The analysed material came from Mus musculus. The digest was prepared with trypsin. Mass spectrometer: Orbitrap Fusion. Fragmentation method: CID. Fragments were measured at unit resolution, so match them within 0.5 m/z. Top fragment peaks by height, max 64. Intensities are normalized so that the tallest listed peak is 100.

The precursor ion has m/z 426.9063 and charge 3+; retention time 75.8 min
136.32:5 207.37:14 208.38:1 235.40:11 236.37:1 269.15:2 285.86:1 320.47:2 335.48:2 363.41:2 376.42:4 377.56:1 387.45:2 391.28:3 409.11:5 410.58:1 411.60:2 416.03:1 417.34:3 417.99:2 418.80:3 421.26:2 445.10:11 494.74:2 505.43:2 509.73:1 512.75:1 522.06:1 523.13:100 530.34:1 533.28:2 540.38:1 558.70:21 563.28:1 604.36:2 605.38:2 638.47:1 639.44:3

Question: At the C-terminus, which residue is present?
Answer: Lysine, symbol K.

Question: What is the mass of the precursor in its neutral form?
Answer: Evaluating 3 × (m/z − 1.00728) gives 1277.697 Da.

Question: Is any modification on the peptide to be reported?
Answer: Yes; a TMT 6/10/11-plex tag on K9.

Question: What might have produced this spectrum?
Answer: YAGVFHVEK[TMT6plex], 0.99

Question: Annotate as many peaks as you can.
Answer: y7(2+) at 523.13; y8(2+) at 558.70; a2 at 207.37; y5(2+) at 445.10; b2 at 235.40; y1 at 376.42; b4 at 391.28; y2 at 505.43; y6(2+) at 494.74; y1 M+1 at 377.56

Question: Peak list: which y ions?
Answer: y1, y2, y5, y6, y7 and y8.

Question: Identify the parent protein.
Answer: CD44 antigen (Cd44, P15379), residues 32 to 40.

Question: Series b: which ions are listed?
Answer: b2 and b4.